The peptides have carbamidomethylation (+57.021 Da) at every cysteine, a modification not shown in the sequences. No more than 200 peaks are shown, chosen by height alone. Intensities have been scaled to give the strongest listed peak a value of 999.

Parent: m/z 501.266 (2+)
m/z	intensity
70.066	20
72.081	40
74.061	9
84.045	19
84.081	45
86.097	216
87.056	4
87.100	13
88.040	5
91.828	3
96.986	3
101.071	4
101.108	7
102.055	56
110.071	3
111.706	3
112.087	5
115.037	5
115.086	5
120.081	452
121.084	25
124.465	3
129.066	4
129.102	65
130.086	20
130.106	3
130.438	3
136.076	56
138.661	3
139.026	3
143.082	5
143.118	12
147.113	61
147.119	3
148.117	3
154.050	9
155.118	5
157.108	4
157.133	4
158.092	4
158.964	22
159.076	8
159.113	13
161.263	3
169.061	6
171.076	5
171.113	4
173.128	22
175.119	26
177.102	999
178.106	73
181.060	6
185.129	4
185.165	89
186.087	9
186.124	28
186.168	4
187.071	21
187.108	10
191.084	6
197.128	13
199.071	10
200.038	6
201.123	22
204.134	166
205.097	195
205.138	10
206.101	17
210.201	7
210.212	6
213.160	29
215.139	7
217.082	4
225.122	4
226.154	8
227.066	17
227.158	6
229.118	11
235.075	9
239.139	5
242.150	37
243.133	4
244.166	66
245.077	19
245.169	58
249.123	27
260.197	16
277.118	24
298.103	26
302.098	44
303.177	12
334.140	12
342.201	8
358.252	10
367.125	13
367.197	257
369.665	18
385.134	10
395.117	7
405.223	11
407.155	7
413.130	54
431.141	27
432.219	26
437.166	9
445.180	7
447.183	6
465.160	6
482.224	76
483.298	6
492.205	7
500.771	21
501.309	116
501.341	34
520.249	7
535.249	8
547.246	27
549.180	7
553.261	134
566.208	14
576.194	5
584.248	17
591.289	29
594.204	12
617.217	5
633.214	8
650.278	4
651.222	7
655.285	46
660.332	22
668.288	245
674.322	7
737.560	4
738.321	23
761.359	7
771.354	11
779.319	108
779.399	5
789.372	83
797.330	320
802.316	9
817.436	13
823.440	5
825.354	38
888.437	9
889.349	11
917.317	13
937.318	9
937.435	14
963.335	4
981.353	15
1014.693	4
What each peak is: 175.119 [y1 +R]; 303.177 [y3 +GA]; 432.219 [y4 +E]; 547.246 [y5 +D]; 660.332 [y6 +I]; 789.372 [y7 +E]; 888.437 [y8 +V]; 213.160 [b2 +LV]; 342.201 [b3 +E]; 157.108 [y1-H2O]; 158.092 [y1-NH3]; 185.165 [a2]; 72.081 [immonium V]; 84.045 [immonium E-H2O]; 86.097 [immonium L/I]; 88.040 [immonium D]; 102.055 [immonium E]; 112.087 [immonium R-NH3]; 87.100 [immonium L/I isotope]; 186.168 [a2 isotope]
Interpretation: LVEIDEGAR, probable, 90%
Mods: none; Formula: C42H72N12O16; Bond coverage: 7 of 8; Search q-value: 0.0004; Source protein: Uncharacterized protein (NVIE_004960, A0A060HM89); Residues: 27-35; Protein's organism: Nitrososphaera viennensis

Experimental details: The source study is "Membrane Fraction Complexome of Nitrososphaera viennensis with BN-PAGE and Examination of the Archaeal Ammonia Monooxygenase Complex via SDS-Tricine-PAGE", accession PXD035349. Organism of origin: Nitrososphaera viennensis EN76. Membrane fractions were isolated by ultracentrifugation, solubilised with DDM and separated by 3-12% BN-PAGE or 15% SDS-Tricine-PAGE. Gel bands were reduced, alkylated and digested with trypsin, chymotrypsin or GluC, then desalted on C18 StageTips. Analysis by nanoLC-MS/MS on a Q Exactive HF-X with HCD. Recorded for this sample: strain: EN76; material: membrane fraction; medium: freshwater medium with ammonium chloride and pyruvate; setting: continuous bioreactor culture; extract: n-dodecyl-beta-D-maltoside solubilised membrane proteins, gel bands. The peptides come from proteins digested with trypsin. Fragment peaks have been charge-reduced to 1+ wherever their charge could be determined.